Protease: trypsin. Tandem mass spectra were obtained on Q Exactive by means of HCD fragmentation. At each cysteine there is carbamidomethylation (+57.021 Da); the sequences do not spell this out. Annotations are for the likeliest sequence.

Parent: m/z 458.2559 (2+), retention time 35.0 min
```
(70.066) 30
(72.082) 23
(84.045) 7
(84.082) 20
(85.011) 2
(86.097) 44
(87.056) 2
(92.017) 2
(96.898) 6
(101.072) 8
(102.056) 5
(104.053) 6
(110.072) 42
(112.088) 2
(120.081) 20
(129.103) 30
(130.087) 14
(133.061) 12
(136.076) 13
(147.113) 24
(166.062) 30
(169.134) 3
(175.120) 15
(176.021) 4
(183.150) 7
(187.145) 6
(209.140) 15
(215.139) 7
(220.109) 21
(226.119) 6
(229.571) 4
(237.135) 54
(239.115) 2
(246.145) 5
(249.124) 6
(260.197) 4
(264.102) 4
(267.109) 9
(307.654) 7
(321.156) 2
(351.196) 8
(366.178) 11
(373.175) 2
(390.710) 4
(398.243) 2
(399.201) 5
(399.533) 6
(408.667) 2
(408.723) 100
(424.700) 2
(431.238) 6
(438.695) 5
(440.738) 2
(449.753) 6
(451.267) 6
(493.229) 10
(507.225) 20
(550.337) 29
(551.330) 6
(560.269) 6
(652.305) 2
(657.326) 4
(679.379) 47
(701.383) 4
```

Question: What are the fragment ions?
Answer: 175.120: y1, 451.267: y3, 550.337: y4, 679.379: y5, 408.723: y6++, 237.135: b2, 366.178: b3, 321.156: y2-NH3, 209.140: a2, 239.115: internal HQ(deam)-CO, 267.109: internal HQ(deam), 72.082: imm(V), 86.097: imm(L/I), 110.072: imm(H), 112.088: imm(R-NH3), 136.076: imm(Y)

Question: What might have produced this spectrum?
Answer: VHQ(deam)VLYR (confidence 99%)

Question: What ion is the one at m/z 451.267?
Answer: The signal at m/z 451.267 corresponds to y3, namely the last 3 residues (LYR), charge 1+.